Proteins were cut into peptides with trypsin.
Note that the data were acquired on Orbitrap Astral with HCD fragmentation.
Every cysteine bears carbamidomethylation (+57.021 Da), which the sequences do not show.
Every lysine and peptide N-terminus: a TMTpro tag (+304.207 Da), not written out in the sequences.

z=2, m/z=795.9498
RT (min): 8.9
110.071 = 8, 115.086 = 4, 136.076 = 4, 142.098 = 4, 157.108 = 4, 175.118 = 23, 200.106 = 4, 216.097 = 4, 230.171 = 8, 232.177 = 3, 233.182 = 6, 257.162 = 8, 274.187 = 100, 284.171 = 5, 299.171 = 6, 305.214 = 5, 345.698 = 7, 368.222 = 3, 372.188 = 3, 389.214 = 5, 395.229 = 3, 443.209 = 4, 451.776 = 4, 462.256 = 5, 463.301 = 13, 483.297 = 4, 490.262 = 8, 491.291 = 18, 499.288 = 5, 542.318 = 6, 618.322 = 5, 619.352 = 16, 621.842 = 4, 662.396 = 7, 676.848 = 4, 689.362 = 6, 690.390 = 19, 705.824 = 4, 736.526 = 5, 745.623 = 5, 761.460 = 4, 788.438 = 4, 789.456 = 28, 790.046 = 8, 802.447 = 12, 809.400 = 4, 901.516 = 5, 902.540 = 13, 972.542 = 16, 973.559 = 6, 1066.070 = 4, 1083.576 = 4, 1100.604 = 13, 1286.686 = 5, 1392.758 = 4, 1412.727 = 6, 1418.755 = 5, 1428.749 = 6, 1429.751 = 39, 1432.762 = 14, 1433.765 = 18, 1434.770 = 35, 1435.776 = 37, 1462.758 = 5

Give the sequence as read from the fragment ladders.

With a charge of 2+, the precursor at m/z 795.9498 amounts to 1589.885 Da as a neutral molecule.

Starting from water plus a proton (19.018), the y series reads from the C-terminus:
y1 175.118: +156.100 = R
y2 274.187: +99.069 = V
y3 389.214: +115.027 = D
y4 490.262: +101.048 = T
y5 618.322: +128.060 = Q
y6 689.362: +71.040 = A
y7 802.447: +113.085 = L/I
y8 901.516: +99.069 = V
y9 972.542: +71.026 = A
y10 1100.604: +128.062 = Q
The gap from the last y ion to the whole peptide (MH+) is 490.29, which corresponds to W with the terminal +304.21

The b series is read from the N-terminus and starts from a proton (1.007):
b1 491.291: +490.284 = W with the terminal +304.21
b2 619.352: +128.061 = Q
b3 690.390: +71.038 = A
b4 789.456: +99.066 = V
b5 902.540: +113.084 = L/I

Spectrum assigned to WQAVLAQTDVR (calc. 1589.885 Da). Telling L from I takes more than these masses.

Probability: 99%
Assignments:
157.108 y1-H2O
175.118 y1
257.162 y2-NH3
274.187 y2
299.171 int(QAV)
305.214 whole tag
372.188 y3-NH3
389.214 y3
463.301 a1
490.262 y4
491.291 b1
618.322 y5
619.352 b2
662.396 a3
689.362 y6
690.390 b3
761.460 a4
789.456 b4
802.447 y7
901.516 y8
902.540 b5
972.542 y9
1083.576 y10-NH3
1100.604 y10